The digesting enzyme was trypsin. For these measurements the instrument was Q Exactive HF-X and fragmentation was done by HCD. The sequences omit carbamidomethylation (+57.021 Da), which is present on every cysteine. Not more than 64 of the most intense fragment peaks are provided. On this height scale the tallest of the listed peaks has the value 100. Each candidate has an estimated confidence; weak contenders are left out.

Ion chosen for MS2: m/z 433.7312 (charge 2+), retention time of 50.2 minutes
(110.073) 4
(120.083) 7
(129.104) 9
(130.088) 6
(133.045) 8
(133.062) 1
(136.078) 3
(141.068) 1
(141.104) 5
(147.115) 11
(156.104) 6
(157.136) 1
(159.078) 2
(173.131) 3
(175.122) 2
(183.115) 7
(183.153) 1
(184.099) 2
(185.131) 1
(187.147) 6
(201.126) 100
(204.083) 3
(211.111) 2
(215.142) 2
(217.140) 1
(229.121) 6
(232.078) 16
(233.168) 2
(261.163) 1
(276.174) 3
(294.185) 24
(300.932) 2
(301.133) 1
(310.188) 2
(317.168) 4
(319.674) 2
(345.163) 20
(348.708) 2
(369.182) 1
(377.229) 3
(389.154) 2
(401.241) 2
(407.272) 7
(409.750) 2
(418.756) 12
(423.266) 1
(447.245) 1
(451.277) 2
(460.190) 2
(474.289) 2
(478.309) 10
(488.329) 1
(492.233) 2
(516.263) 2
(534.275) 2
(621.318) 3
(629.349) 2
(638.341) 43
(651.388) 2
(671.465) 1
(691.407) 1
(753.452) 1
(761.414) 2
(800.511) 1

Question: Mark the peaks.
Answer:
ion	m/z
y1	147.12
y2	294.19
y3	407.27
y4	478.31
y5	638.34
y5^2	319.67
b2	229.12
b3	389.15
b4	460.19
y1-18	129.10
y1-17	130.09
y2-18	276.17
y5-17	621.32
b2-18	211.11
a2	201.13
internal AI-28	157.14
internal AI	185.13
internal CA-28	204.08
internal CA	232.08
internal IF-28	233.17
internal IF	261.16
internal ICA	345.16
internal CAIF	492.23
imm. F	120.08
imm. C(cam)	133.05

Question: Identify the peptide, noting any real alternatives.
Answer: DICAIFK
Estimated probability: 99%